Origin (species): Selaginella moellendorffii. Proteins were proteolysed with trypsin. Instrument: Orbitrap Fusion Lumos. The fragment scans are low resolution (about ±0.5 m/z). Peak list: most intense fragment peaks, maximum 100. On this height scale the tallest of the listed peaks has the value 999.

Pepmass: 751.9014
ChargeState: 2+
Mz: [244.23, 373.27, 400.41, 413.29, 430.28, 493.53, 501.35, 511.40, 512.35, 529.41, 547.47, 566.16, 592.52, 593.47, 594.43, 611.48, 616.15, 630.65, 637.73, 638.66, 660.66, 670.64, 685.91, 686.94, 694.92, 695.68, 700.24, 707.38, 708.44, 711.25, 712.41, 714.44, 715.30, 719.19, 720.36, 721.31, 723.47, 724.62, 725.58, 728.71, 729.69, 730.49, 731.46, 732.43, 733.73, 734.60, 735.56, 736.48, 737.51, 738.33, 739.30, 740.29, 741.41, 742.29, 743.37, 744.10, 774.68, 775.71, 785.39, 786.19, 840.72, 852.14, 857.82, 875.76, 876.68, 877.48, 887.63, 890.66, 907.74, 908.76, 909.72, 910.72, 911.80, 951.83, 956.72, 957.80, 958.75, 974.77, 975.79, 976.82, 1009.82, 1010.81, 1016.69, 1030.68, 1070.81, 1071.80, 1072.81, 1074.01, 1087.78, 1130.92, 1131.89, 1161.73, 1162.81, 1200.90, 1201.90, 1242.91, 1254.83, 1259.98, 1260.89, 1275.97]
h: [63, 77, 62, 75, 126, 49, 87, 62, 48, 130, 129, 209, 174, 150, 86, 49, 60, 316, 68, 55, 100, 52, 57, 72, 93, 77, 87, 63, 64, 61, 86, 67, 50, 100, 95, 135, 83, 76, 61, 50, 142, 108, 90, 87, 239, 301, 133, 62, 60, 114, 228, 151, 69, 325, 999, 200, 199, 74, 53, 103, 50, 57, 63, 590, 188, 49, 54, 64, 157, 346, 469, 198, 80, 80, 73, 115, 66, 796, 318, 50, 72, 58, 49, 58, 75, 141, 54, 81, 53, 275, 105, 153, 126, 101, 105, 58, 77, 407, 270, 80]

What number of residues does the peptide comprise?
13 residues long.

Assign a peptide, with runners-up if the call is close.
NEEGVVTNLFRPK (confidence 0.99)

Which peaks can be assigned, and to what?
743.37 [parent-H2O++], 974.77 [y8+], 875.76 [y7+], 1259.98 [y11+], 975.79 [y8+ isotope], 630.65 [y11++ or b11++], 1130.92 [y10+], 1260.89 [y11+ isotope], 566.16 [y10++], 774.68 [y6+], 876.68 [y7+ isotope], 729.69 [b7+], 529.41 [b5+], 547.47 [y4+], 430.28 [b4+], 957.80 [y8-NH3+], 1131.89 [y10+ isotope], 660.66 [y5+], 501.35 [a5+], 1074.01 [y9+], 373.27 [b3+], 413.29 [b4-NH3+], 775.71 [y6+ isotope], 956.72 [b9+], 958.75 [y8-NH3+ isotope], 244.23 [b2+], 400.41 [y3+], 511.40 [b5-H2O+], 611.48 [b6-NH3+]

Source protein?
ferredoxin--NADP(+) reductase (SELMODRAFT_25109, D8TAT5), residues 5 to 17.

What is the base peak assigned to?
Assignment for m/z 743.37: parent-H2O++, i.e. the whole peptide after loss of water.

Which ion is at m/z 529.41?
The peak at m/z 529.41 comes from b5+, that is, the first 5 residues (NEEGV), charge 1+.